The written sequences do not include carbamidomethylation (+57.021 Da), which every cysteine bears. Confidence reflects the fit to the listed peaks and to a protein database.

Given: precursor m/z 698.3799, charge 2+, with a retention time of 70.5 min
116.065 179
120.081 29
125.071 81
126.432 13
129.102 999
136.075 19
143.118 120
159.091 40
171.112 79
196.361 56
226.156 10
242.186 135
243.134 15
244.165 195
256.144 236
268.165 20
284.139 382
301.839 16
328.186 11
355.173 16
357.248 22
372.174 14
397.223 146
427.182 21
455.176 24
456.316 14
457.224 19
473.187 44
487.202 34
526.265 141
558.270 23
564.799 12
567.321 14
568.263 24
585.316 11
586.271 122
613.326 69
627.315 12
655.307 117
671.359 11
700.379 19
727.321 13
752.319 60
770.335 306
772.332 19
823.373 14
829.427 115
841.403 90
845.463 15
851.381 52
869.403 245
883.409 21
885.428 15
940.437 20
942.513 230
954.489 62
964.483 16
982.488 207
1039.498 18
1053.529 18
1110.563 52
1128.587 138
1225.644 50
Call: VAPWLEEDVLKP
Conf.: confident
Modifications: none
Formula: C66H102N14O19
Calculated mass: 1394.7446 Da
Mass error: +0.5 ppm
Bond coverage: 8 of 11
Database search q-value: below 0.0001
Protein match: SGNH hydrolase-type esterase domain-containing protein (SMACR_08835, A0A8S8ZB01)
Location: 294-305
Species: Sordaria macrospora
Order not shown by the fragments: V1-A2, E7-D8, K11-P12
Assigned peaks:
116.065 179 unknown
120.081 29 unknown
125.071 81 unknown
126.432 13 unknown
129.102 999 unknown
136.075 19 unknown
143.118 120 a_2
159.091 40 imm. W
171.112 79 b_2
196.361 56 unknown
226.156 10 y_2-H2O
242.186 135 unknown
243.134 15 unknown
244.165 195 y_2
256.144 236 unknown
268.165 20 b_3
284.139 382 unknown
301.839 16 unknown
328.186 11 internal DVL
355.173 16 internal APW
357.248 22 y_3
372.174 14 internal LEE
397.223 146 internal PWL
427.182 21 unknown
455.176 24 unknown
456.316 14 y_4
457.224 19 unknown
473.187 44 internal EEDV
487.202 34 internal LEED
526.265 141 internal PWLE
558.270 23 unknown
564.799 12 y_9 2+
567.321 14 b_5
568.263 24 unknown
585.316 11 unknown
586.271 122 unknown
613.326 69 y_10 2+
627.315 12 unknown
655.307 117 internal PWLEE
671.359 11 unknown
700.379 19 y_6
727.321 13 unknown
752.319 60 unknown
770.335 306 internal PWLEED
772.332 19 unknown
823.373 14 unknown
829.427 115 y_7
841.403 90 unknown
845.463 15 unknown
851.381 52 unknown
869.403 245 unknown
883.409 21 unknown
885.428 15 unknown
940.437 20 b_8
942.513 230 y_8
954.489 62 unknown
964.483 16 unknown
982.488 207 unknown
1039.498 18 b_9
1053.529 18 unknown
1110.563 52 unknown
1128.587 138 y_9
1225.644 50 y_10

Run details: The sample is from Sordaria macrospora. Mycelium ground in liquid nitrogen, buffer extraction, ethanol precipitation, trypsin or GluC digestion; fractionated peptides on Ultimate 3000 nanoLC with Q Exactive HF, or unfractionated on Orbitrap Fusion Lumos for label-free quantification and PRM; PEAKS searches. Conditions of this sample: strain: R19027 (wild type); genotype: wild type; genome: PRJNA391581; material: mycelium; time: 7 days; medium: BMM liquid medium; method: trypsin digestion, pH 8. The sample was digested using trypsin.